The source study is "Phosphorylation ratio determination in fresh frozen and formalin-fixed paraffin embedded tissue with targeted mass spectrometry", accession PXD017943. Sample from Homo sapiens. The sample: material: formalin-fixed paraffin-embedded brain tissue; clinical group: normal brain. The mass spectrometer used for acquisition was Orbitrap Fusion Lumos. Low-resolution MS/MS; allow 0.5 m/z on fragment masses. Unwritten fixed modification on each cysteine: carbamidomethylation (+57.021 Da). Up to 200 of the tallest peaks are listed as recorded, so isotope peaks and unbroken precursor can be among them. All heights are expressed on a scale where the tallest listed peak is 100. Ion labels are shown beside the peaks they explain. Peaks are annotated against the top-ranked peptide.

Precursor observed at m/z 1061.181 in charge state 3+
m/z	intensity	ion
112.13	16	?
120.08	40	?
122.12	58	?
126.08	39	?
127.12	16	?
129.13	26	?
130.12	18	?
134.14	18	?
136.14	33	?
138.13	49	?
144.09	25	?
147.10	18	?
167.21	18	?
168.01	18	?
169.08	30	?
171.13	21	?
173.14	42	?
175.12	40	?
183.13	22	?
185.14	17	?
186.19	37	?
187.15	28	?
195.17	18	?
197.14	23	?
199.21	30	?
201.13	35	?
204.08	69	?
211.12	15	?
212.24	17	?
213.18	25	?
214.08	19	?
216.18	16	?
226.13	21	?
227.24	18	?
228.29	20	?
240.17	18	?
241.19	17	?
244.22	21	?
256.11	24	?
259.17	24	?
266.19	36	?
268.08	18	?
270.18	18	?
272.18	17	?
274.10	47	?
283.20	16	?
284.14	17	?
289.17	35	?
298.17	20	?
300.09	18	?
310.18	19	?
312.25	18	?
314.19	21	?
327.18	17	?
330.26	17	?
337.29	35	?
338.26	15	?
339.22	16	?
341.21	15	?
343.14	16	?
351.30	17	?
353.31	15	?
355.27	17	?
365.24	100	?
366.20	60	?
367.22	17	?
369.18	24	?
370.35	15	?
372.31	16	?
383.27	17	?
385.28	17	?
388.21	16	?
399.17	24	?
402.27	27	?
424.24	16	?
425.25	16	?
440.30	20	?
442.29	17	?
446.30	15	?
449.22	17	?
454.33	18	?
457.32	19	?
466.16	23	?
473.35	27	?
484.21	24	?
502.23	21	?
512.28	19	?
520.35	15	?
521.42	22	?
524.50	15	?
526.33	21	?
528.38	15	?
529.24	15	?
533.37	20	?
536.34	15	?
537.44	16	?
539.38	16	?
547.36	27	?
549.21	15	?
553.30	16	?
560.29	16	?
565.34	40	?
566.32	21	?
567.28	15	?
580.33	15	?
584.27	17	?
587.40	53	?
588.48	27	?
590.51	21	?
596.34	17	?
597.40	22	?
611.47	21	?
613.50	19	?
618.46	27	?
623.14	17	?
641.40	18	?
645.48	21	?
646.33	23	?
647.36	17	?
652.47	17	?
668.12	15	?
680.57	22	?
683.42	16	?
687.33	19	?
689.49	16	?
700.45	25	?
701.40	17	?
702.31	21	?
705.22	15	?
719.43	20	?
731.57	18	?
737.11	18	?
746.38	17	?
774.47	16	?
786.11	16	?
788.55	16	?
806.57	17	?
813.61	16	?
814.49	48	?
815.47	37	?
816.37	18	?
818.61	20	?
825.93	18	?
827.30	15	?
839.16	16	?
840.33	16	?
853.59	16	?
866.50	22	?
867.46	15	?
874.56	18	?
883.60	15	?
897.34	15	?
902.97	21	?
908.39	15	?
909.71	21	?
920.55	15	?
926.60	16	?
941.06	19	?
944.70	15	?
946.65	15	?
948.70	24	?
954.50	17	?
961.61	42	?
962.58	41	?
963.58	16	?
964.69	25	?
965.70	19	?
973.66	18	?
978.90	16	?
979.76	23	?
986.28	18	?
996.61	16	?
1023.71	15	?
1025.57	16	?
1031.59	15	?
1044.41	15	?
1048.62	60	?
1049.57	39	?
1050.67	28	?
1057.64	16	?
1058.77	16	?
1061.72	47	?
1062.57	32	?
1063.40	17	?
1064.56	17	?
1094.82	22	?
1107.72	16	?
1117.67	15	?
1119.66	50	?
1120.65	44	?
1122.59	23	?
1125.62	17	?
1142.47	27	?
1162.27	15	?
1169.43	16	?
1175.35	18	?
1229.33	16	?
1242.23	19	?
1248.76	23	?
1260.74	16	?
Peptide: unassigned
Observed mass: 3180.521 Da